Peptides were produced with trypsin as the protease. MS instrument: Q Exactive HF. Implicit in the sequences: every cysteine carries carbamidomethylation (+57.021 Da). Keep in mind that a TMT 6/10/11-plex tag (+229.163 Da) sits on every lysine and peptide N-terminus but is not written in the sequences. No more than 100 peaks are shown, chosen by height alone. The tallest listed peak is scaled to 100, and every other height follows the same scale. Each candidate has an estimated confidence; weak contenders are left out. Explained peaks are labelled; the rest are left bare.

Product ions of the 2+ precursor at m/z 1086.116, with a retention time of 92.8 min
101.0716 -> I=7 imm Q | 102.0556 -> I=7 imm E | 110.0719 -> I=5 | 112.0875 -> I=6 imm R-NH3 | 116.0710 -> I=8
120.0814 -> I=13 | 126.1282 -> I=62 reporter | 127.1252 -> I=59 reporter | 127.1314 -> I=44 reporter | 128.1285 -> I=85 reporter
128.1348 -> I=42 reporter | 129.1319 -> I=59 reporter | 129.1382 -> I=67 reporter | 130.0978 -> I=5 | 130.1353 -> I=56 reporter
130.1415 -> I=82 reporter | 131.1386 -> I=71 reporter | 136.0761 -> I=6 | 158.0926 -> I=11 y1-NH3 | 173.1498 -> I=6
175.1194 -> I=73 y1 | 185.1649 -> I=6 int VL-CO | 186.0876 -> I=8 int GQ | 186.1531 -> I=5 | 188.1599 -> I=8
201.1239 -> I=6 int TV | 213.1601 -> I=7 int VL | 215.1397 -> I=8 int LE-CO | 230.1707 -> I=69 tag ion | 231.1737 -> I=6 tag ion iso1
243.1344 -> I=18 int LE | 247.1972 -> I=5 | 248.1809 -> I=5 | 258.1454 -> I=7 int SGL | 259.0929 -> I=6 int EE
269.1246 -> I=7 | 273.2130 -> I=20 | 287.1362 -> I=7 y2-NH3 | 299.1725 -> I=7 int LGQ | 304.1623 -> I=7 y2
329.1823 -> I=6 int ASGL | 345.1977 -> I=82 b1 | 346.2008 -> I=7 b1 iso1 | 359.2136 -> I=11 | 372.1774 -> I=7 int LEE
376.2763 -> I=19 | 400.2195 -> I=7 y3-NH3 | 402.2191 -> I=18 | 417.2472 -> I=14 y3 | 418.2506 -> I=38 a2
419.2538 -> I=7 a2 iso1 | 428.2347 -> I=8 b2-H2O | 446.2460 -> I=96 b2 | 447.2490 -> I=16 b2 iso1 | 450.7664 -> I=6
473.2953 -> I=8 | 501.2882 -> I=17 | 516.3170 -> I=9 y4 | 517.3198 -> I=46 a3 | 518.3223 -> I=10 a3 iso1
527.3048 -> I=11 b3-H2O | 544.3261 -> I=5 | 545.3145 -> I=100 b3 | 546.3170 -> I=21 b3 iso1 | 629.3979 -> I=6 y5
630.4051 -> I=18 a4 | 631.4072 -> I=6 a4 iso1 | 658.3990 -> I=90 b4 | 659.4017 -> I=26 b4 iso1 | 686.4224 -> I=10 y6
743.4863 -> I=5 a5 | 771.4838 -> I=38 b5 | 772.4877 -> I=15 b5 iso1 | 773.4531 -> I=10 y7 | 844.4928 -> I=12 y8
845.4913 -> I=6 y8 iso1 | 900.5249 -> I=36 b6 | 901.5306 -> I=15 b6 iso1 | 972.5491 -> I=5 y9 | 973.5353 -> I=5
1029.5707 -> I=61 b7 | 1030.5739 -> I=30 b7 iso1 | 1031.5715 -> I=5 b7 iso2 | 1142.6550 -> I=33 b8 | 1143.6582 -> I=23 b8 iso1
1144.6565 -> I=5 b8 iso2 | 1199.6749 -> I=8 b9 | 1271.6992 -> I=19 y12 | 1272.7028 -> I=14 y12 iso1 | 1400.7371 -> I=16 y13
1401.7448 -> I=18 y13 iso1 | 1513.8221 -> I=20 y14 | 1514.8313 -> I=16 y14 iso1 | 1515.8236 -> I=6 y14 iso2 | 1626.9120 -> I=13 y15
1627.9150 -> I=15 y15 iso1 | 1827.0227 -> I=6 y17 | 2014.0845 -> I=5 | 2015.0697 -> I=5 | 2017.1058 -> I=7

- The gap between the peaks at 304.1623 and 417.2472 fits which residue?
  Observed 113.0849, residue mass 113.0841, matched to leucine or isoleucine (L/I).

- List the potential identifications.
  DTVLLEELGQASGLVLER (0.99)

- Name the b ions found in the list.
  b1, b2, b3, b4, b5, b6, b7, b8 and b9.

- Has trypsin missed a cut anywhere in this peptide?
  None were missed.

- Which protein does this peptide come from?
  Methyltransferase-like 26 (Mettl26, Q9DCS2), residues 171 to 188.